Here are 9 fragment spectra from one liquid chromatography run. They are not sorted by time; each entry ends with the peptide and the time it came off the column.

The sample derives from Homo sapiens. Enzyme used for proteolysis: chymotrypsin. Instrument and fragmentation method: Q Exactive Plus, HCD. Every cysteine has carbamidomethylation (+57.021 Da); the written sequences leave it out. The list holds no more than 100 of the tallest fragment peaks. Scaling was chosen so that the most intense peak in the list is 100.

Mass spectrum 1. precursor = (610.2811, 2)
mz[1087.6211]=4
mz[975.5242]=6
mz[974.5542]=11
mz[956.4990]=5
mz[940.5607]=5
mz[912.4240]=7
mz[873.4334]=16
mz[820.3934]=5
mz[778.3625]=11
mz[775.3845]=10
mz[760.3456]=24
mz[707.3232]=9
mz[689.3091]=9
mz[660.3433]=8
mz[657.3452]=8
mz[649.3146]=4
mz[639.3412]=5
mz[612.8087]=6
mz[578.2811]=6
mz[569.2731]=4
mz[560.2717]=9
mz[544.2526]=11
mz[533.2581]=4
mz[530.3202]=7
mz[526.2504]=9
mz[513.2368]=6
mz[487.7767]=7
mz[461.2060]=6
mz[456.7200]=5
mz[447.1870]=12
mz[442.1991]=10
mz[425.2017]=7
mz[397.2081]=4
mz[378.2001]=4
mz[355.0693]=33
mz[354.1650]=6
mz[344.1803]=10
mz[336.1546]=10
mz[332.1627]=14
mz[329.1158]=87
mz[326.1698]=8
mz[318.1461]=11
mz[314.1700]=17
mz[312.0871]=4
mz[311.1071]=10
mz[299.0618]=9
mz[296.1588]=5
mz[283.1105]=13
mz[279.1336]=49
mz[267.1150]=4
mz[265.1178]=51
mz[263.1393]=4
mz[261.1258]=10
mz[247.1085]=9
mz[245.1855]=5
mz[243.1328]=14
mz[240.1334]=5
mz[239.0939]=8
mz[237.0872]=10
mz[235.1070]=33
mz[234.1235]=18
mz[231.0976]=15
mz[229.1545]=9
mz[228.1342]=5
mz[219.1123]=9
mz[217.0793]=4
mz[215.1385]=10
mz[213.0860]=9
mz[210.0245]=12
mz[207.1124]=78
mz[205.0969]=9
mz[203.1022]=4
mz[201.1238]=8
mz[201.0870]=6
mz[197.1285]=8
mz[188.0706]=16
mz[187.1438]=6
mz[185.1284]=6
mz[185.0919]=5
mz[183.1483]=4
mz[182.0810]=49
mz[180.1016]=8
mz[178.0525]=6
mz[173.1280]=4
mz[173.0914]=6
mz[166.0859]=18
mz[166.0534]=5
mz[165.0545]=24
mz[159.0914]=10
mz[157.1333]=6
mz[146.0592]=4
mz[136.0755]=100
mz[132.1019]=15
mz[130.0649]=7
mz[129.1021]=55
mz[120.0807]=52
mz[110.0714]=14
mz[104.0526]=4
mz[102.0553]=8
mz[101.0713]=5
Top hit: AYTELEAIM(+15.99)Y (prob. 0.99)
Labelled peaks:
182.08 y1
329.12 y2
442.20 y3
513.24 y4
235.11 b2
336.15 b3
578.28 b5
707.32 b6
778.36 b7
265.12 y2-CH4SO
311.11 y2-H2O
378.20 y3-CH4SO
318.15 b3-H2O
447.19 b4-H2O
560.27 b5-H2O
689.31 b6-H2O
760.35 b7-H2O
873.43 b8-H2O
207.11 a2
296.16 int(LEA-H2O)
314.17 int(LEA)
326.17 int(TEL-H2O)
332.16 int(AIM(+15.99))
344.18 int(TEL)
461.21 int(EAIM(+15.99))
102.06 imm. E
104.05 imm. M
136.08 imm. Y
Elution time: 88.9 minutes

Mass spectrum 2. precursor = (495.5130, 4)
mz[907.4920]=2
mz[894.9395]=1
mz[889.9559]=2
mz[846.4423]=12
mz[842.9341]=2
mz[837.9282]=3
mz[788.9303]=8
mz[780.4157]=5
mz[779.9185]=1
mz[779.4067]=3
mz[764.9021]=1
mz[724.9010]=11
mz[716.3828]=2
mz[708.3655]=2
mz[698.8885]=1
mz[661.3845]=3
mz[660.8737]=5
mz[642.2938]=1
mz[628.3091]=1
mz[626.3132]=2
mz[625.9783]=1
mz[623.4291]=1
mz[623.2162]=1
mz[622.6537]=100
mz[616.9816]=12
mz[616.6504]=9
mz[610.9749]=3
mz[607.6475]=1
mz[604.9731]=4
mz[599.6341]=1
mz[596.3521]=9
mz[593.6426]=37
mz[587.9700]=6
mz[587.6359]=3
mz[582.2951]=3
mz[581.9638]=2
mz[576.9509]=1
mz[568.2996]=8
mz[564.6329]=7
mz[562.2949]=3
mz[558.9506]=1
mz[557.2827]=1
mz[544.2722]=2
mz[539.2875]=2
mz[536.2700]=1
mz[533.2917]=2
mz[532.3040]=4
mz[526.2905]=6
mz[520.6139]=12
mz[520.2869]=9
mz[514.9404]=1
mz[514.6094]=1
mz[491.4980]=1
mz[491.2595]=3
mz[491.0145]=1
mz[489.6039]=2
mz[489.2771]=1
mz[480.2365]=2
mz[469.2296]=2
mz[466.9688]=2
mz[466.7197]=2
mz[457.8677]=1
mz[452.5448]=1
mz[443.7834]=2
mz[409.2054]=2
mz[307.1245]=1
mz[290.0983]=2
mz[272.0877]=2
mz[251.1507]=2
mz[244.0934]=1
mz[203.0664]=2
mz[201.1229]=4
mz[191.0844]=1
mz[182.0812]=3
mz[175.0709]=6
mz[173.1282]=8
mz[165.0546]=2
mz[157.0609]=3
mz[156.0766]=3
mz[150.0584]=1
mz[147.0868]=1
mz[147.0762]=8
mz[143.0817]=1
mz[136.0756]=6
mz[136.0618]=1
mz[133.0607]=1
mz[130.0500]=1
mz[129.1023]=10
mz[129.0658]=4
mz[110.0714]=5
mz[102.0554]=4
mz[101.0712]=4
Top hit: ISSDQQEKRKAIREQY (prob. 0.99)
Labelled peaks:
182.08 y1
708.37 y5
779.41 y6
907.49 y7
532.30 y8 2+
596.35 y9 2+
660.87 y10 2+
724.90 y11 2+
788.93 y12 2+
526.29 y12 3+
846.44 y13 2+
564.63 y13 3+
889.96 y14 2+
593.64 y14 3+
622.65 y15 3+
201.12 b2
716.38 y11-NH3 2+
779.92 y12-H2O 2+
780.42 y12-NH3 2+
837.93 y13-NH3 2+
173.13 a2
491.01 p-H2O 4+
491.26 p-NH3 4+
147.08 int(SS-CO)
157.06 int(SS-H2O)
175.07 int(SS)
203.07 int(SD)
244.09 int(DQ)
272.09 int(SSD-H2O)
290.10 int(SSD)
101.07 imm. Q
102.06 imm. E
136.08 imm. Y
Elution time: 16.1 minutes

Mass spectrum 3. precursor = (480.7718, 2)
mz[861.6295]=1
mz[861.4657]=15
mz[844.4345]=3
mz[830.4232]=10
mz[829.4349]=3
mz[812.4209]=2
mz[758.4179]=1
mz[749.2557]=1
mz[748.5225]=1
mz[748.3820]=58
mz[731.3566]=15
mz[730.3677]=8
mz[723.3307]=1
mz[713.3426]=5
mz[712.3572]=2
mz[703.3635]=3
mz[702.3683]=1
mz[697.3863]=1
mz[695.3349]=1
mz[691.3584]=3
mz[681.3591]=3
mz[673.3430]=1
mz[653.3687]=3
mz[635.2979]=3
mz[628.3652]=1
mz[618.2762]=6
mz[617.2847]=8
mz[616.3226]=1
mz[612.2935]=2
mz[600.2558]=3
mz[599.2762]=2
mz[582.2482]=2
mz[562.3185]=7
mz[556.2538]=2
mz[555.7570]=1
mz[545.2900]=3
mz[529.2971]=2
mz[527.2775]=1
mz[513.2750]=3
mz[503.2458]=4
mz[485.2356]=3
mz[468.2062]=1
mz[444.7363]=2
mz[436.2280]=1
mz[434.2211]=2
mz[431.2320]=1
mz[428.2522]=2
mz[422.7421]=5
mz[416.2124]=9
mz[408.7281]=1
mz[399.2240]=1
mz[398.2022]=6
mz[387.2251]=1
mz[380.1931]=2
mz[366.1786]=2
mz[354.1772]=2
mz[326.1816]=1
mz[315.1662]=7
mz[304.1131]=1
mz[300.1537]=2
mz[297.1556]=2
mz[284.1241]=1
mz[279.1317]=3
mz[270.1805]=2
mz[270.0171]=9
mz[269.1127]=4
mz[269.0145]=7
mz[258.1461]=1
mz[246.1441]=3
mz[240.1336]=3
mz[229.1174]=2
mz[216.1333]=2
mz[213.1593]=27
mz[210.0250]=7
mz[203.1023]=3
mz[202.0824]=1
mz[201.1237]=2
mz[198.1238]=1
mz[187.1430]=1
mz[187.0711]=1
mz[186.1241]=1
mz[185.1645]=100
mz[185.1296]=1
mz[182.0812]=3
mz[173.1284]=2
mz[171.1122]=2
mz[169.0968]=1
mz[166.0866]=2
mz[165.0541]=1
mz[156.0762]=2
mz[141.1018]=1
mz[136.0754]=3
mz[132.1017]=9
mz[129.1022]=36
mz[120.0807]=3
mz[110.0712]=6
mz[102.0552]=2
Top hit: VLGEKTSNL (prob. 0.99)
Labelled peaks:
132.10 y1
246.14 y2
434.22 y4
562.32 y5
691.36 y6
748.38 y7
861.47 y8
431.23 y8 2+
213.16 b2
270.18 b3
399.22 b4
628.37 b6
829.43 b8
229.12 y2-NH3
315.17 y3-H2O
416.21 y4-H2O
545.29 y5-NH3
730.37 y7-H2O
731.36 y7-NH3
366.18 y7-NH3 2+
844.43 y8-NH3
697.39 b7-H2O
812.42 b8-NH3
185.16 a2
171.11 int(LG)
187.07 int(GE)
202.08 int(SN)
240.13 int(EK-H2O)
258.15 int(EK)
300.15 int(LGE)
428.25 int(LGEK)
102.06 imm. E
Elution time: 33.1 minutes

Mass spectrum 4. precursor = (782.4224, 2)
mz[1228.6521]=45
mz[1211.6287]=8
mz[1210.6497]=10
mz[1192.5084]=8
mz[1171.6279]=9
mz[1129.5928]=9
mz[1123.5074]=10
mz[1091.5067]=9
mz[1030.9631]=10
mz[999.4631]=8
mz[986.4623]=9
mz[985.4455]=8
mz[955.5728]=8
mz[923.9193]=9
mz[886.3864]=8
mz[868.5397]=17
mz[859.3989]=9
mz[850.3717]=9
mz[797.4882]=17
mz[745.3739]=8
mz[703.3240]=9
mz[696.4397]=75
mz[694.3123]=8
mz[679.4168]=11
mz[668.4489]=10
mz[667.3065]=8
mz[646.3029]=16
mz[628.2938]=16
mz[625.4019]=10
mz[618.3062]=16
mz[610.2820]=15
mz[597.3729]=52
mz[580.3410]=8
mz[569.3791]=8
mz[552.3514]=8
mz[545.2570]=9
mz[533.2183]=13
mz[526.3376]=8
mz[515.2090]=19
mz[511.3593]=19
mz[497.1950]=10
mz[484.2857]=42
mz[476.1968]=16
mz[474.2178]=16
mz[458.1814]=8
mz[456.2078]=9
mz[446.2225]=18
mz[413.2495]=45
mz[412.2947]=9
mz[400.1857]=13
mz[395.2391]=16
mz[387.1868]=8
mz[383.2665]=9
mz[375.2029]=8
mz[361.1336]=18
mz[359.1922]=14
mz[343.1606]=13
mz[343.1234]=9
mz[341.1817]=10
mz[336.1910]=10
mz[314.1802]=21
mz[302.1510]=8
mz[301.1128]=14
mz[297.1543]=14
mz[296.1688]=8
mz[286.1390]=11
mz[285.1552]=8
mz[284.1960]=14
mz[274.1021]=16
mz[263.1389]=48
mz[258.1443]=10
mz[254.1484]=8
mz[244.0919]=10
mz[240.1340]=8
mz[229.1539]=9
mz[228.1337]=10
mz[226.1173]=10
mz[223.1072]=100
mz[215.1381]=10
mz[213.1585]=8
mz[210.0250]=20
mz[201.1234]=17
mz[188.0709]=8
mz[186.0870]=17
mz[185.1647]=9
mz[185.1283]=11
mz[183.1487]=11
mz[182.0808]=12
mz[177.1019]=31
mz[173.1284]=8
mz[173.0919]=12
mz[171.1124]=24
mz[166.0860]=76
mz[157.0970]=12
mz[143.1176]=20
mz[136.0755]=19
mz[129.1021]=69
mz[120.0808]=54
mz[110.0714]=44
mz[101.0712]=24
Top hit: ANKVALVTASTDGIGF (prob. 0.99)
Labelled peaks:
166.09 y1
223.11 y2
336.19 y3
186.09 b2
314.18 b3
413.25 b4
484.29 b5
597.37 b6
696.44 b7
797.49 b8
1171.63 b12
1228.65 b13
375.20 y4-H2O
296.17 b3-H2O
297.15 b3-NH3
395.24 b4-H2O
580.34 b6-NH3
679.42 b7-NH3
1210.65 b13-H2O
1211.63 b13-NH3
569.38 a6
668.45 a7
228.13 int(GIG)
274.10 int(TDG)
284.20 int(VAL)
286.14 int(DGI)
343.16 int(DGIG)
359.19 int(VTAS)
361.13 int(STDG)
383.27 int(VALV)
387.19 int(TDGI)
120.08 imm. F
Elution time: 90.1 minutes

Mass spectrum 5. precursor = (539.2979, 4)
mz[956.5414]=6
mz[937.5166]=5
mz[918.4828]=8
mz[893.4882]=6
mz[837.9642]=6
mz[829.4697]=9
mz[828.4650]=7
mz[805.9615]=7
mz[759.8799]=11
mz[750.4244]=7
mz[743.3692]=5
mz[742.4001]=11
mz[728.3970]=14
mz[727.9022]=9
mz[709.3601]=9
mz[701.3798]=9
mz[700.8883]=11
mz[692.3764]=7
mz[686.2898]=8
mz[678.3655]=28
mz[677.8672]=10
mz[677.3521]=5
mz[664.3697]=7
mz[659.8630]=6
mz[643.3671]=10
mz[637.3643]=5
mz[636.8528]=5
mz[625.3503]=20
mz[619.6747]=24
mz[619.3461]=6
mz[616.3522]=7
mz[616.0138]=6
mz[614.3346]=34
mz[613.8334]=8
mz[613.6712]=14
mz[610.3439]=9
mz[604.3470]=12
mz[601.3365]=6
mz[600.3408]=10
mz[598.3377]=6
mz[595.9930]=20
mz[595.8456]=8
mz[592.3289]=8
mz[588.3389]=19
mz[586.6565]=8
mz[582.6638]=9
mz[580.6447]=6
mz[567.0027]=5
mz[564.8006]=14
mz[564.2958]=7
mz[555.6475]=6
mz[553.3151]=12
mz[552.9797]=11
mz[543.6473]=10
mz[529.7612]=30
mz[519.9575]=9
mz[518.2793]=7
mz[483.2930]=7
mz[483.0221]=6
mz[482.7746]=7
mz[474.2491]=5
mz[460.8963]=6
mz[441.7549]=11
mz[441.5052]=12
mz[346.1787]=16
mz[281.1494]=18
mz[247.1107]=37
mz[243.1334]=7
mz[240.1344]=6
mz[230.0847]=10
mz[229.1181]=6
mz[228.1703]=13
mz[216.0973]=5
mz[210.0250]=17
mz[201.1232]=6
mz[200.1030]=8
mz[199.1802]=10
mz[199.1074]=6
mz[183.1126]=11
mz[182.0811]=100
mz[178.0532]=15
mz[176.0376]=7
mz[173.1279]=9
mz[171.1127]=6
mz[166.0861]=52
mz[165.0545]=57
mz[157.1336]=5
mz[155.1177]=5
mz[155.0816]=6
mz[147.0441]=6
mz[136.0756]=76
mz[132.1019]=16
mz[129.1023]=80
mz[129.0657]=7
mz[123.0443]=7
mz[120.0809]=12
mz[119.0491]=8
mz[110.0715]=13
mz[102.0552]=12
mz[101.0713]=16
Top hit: VM(+15.99)VKPGSIKPHQKVEAQVY (prob. 0.99)
Labelled peaks:
182.08 y1
281.15 y2
247.11 b2
346.18 b3
828.47 b8
595.85 b11 2+
659.86 b12 2+
837.96 b15 2+
582.66 b16 3+
937.52 b17 2+
625.35 b17 3+
474.25 y8-NH3 2+
183.11 b2-CH4SO
553.32 b5-H2O
610.34 b6-H2O
829.47 b15-NH3 2+
483.29 int(PGSIK)
101.07 imm. Q
102.06 imm. E
110.07 imm. H
136.08 imm. Y
Elution time: 36.8 minutes

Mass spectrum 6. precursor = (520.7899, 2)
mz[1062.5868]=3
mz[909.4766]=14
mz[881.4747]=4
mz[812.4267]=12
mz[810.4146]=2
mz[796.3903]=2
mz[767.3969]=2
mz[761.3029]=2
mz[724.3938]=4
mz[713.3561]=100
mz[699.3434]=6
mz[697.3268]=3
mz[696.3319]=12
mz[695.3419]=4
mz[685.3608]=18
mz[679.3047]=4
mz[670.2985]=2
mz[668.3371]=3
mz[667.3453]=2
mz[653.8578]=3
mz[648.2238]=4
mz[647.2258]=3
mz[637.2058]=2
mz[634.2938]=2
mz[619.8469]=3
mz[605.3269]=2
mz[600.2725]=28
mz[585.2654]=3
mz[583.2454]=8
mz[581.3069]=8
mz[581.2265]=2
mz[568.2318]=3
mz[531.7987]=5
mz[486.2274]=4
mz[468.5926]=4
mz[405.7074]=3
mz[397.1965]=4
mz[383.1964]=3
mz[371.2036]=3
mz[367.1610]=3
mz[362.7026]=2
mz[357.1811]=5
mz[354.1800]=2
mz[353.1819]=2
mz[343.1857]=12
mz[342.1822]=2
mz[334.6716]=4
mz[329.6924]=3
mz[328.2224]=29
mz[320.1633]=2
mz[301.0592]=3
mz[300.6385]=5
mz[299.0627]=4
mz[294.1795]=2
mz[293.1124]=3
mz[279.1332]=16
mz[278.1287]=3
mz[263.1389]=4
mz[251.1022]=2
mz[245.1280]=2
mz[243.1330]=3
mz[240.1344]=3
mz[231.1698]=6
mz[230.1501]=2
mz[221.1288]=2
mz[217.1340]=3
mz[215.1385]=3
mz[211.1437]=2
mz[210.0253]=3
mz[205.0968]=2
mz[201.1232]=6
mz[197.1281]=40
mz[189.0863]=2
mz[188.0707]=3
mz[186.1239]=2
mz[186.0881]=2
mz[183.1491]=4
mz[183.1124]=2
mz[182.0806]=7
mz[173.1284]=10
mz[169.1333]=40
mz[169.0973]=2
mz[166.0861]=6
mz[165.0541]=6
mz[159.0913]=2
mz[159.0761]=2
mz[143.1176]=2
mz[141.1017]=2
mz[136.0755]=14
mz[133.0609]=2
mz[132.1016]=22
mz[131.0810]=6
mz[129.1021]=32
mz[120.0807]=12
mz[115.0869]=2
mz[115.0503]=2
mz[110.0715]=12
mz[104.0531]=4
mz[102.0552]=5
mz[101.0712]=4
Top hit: KGGQDNIPVL (prob. 0.99)
Labelled peaks:
132.10 y1
231.17 y2
328.22 y3
186.12 b2
371.20 b4
486.23 b5
600.27 b6
300.64 b6 2+
713.36 b7
357.18 b7 2+
810.41 b8
405.71 b8 2+
909.48 b9
169.10 b2-NH3
354.18 b4-NH3
583.25 b6-NH3
695.34 b7-H2O
696.33 b7-NH3
397.20 b8-NH3 2+
685.36 a7
101.07 imm. Q
Elution time: 61.7 minutes

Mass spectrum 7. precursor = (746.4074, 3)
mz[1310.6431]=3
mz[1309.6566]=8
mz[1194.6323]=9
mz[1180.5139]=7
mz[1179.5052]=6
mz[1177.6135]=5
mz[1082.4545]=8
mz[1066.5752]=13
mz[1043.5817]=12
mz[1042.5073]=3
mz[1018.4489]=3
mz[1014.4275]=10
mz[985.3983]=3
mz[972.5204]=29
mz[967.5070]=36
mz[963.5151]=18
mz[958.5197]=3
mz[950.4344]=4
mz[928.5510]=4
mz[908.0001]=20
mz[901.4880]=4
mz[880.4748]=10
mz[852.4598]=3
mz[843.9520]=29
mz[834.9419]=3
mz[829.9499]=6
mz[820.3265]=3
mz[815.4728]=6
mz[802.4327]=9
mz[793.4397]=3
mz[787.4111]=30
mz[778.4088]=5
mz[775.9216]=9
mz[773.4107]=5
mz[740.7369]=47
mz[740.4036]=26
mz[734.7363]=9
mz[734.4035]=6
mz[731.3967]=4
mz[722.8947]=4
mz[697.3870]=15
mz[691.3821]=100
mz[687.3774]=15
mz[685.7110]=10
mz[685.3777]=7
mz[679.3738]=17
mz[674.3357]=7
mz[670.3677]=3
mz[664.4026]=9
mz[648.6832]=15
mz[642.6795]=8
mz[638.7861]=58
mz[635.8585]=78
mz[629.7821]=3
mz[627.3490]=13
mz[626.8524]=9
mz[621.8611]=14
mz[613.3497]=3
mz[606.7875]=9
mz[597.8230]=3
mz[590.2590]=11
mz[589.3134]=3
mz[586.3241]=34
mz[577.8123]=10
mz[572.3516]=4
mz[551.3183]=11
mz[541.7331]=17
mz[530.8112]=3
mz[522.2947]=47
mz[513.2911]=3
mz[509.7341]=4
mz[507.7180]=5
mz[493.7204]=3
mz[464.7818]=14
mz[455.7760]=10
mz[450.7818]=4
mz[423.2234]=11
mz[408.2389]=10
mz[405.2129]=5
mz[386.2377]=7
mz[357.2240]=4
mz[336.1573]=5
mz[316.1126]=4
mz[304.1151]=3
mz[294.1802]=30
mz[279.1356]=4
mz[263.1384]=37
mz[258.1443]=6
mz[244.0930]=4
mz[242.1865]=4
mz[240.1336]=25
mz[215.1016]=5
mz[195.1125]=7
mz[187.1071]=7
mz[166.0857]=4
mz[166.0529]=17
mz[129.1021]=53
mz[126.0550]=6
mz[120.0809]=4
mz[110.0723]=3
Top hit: ISRSKDKLDQVSSEIKEKF (prob. 0.99)
Labelled peaks:
166.09 y1
294.18 y2
423.22 y3
551.32 y4
664.40 y5
793.44 y6
880.47 y7
967.51 y8
1066.58 y9
1194.63 y10
597.82 y10 2+
1309.66 y11
775.92 y13 2+
357.22 b3
572.35 b5
687.38 b6
815.47 b7
408.24 b7 2+
928.55 b8
464.78 b8 2+
1043.58 b9
522.29 b9 2+
586.32 b10 2+
635.86 b11 2+
679.37 b12 2+
722.89 b13 2+
787.41 b14 2+
843.95 b15 2+
908.00 b16 2+
972.52 b17 2+
405.21 y3-H2O
1177.61 y10-NH3
589.31 y10-NH3 2+
455.78 b8-H2O 2+
513.29 b9-H2O 2+
577.81 b10-NH3 2+
626.85 b11-H2O 2+
627.35 b11-NH3 2+
670.37 b12-H2O 2+
778.41 b14-H2O 2+
834.94 b15-H2O 2+
963.52 b17-H2O 2+
740.40 p-H2O 3+
740.74 p-NH3 3+
187.11 int(VS)
240.13 int(KE-H2O)
242.19 int(KL)
244.09 int(DQ)
258.14 int(KE)
304.12 int(SSE)
386.24 int(KEK)
120.08 imm. F
Elution time: 62.9 minutes

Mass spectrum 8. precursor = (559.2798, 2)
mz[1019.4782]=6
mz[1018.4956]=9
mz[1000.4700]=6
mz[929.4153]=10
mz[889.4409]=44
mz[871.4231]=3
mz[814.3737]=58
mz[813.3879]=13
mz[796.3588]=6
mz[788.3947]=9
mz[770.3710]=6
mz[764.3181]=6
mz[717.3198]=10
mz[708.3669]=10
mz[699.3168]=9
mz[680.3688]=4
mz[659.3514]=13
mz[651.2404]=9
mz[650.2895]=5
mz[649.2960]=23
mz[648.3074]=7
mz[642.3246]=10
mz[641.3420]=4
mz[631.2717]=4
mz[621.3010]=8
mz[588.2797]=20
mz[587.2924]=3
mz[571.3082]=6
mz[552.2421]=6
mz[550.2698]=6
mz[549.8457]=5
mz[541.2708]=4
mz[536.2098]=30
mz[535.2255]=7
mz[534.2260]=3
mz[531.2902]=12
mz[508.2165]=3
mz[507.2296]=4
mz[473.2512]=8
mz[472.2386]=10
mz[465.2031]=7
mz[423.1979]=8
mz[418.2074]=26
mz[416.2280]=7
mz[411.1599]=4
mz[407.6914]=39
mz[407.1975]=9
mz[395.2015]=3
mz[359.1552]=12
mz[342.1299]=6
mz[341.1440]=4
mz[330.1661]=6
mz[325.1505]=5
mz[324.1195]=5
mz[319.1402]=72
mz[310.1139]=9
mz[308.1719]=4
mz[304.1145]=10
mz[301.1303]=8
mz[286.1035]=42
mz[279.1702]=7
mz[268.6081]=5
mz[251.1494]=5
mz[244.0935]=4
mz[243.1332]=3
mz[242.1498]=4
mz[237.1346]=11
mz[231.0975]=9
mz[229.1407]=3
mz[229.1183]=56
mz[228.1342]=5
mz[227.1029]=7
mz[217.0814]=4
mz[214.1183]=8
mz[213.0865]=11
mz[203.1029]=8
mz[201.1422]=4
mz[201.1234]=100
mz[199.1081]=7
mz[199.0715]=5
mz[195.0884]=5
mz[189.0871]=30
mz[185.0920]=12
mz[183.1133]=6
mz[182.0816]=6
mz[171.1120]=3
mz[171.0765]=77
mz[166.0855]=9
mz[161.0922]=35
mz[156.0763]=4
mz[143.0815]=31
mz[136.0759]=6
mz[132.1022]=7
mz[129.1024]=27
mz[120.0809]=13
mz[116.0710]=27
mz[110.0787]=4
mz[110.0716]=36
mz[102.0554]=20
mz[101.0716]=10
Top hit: VETEQIVHY (prob. 0.99)
Labelled peaks:
182.08 y1
319.14 y2
418.21 y3
531.29 y4
659.35 y5
788.39 y6
889.44 y7
229.12 b2
330.17 b3
301.13 y2-H2O
642.32 y5-NH3
871.42 y7-H2O
1000.47 y8-H2O
201.12 a2
550.27 p-H2O 2+
341.14 int(TEQ-H2O)
359.16 int(TEQ)
472.24 int(TEQI)
101.07 imm. Q
102.06 imm. E
110.07 imm. H
136.08 imm. Y
Elution time: 50.4 minutes

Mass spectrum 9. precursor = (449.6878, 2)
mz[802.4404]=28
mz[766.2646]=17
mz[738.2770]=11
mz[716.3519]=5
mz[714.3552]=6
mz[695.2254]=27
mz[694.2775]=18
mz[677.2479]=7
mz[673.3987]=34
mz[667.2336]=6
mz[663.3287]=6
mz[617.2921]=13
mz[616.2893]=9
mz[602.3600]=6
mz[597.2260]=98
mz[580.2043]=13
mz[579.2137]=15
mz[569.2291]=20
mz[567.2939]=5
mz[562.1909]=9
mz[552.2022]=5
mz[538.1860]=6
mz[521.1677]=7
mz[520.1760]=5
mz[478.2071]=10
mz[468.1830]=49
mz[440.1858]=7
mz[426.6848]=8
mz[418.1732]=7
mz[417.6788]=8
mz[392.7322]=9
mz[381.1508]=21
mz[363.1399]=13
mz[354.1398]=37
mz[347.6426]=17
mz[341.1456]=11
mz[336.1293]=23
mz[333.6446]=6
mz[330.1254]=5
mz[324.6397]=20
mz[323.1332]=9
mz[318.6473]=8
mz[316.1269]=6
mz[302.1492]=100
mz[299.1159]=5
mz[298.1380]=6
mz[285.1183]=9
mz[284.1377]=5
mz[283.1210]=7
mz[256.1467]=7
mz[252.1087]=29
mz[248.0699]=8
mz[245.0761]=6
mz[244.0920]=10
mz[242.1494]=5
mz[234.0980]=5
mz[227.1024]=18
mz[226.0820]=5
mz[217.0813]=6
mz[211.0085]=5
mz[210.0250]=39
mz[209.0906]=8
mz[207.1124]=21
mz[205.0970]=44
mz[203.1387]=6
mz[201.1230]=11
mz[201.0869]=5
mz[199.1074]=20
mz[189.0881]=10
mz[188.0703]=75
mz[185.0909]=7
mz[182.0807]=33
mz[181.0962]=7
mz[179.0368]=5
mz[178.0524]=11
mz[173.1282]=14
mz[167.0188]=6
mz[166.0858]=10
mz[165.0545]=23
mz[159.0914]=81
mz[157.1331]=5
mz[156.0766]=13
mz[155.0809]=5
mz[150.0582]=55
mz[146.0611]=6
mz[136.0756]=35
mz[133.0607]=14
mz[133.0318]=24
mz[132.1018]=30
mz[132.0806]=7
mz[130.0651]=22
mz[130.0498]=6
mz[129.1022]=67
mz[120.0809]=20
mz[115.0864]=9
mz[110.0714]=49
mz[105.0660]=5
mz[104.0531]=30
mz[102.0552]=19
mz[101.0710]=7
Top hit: SEHNEPW (prob. 0.98)
Labelled peaks:
205.10 y1
302.15 y2
217.08 b2
354.14 b3
468.18 b4
597.23 b5
299.12 b5 2+
694.28 b6
347.64 b6 2+
284.14 y2-H2O
336.13 b3-H2O
226.08 b4-NH3 2+
579.21 b5-H2O
580.20 b5-NH3
677.25 b6-NH3
189.09 a2
440.19 a4
569.23 a5
323.13 int(NEP-H2O)
341.15 int(NEP)
363.14 int(EHN-H2O)
381.15 int(EHN)
478.21 int(HNEP)
102.06 imm. E
110.07 imm. H
159.09 imm. W
Elution time: 30.6 minutes